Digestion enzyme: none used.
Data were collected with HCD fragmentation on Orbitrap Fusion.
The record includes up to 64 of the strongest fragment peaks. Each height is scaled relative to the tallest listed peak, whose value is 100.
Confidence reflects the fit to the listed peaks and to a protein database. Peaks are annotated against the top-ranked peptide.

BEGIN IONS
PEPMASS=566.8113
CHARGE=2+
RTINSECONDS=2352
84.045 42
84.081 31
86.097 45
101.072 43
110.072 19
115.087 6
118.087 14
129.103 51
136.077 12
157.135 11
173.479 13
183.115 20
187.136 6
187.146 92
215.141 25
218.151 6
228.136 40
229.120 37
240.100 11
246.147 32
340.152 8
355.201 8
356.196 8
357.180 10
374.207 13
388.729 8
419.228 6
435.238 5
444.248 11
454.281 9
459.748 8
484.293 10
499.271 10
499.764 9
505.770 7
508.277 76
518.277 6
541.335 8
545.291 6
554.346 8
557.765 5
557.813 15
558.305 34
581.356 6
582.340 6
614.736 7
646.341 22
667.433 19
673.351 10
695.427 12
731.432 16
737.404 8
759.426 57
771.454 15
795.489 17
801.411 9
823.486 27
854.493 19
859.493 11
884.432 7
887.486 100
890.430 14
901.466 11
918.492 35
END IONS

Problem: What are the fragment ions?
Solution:
84.045: immonium Q-NH3
86.097: immonium L/I
101.072: immonium Q
118.087: y1+
187.146: a2+
215.141: b2+
228.136: y2-H2O+
229.120: y2-NH3+
246.147: y2+
356.196: y3-H2O+
357.180: y3-NH3+
374.207: y3+
435.238: b7-H2O++
444.248: b7++
454.281: b4-CH4SO+
459.748: y7++
499.271: b8-H2O++
499.764: b8-NH3++
508.277: b8++
518.277: b4+
545.291: int(LM[Oxidation]RQ)
557.813: p-H2O++
558.305: p-NH3++
582.340: b5-CH4SO+
646.341: b5+
695.427: b6-CH4SO+
731.432: a6+
759.426: b6+
771.454: y6+
823.486: b7-CH4SO+
854.493: y7-CH4SO+
859.493: a7+
887.486: b7+
901.466: y7-NH3+
918.492: y7+

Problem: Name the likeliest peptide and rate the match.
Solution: TLM[Oxidation]RQLQQV
ID confidence: very high
Alternative assignments: none

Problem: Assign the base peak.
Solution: m/z 887.486: b7+, the first 7 residues (TLMRQLQ), charge 1+.

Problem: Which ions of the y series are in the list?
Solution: y1, y2, y3, y6 and y7.

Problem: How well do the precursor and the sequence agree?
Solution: Referenced to the computed m/z of 566.8108, the error is +0.9 ppm.

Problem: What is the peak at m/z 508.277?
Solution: The annotation at m/z 508.277 is b8++, which stands for the first 8 residues (TLMRQLQQ), charge 2+.